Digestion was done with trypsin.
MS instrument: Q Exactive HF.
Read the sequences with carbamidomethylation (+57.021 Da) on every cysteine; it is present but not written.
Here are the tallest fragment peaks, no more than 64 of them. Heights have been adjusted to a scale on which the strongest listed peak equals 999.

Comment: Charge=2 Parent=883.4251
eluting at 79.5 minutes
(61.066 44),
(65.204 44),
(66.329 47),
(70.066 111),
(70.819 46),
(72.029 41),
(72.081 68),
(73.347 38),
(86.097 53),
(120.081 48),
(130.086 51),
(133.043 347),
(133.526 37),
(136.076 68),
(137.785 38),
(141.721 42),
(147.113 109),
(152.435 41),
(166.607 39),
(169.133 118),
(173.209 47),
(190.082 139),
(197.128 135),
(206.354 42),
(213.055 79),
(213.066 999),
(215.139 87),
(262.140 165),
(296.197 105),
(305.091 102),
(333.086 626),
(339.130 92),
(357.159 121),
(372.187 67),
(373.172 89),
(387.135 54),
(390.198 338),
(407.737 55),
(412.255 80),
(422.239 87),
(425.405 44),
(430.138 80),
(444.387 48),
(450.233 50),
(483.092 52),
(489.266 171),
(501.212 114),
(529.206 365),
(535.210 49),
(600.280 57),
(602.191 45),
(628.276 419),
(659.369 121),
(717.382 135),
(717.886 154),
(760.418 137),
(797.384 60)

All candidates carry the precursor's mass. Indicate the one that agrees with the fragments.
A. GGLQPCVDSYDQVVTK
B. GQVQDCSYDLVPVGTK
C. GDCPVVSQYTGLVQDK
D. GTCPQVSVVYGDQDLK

Selected: C, GDCPVVSQYTGLVQDK.

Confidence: very high, 99%
Interpreted peaks:
70.066 → imm. P
72.081 → imm. V
86.097 → imm. L/I
130.086 → y_1-NH3
133.043 → imm. C(cam)
136.076 → imm. Y
147.113 → y_1
169.133 → int(PV-CO)
197.128 → int(PV)
262.140 → y_2
296.197 → int(PVV)
305.091 → a_3
333.086 → b_3
357.159 → int(CPV)
372.187 → y_3-H2O
373.172 → y_3-NH3
390.198 → y_3
430.138 → b_4
489.266 → y_4
501.212 → a_5
529.206 → b_5
600.280 → a_6
628.276 → b_6
659.369 → y_6
717.382 → y_13 2+
717.886 → y_13 2+ 13C
760.418 → y_7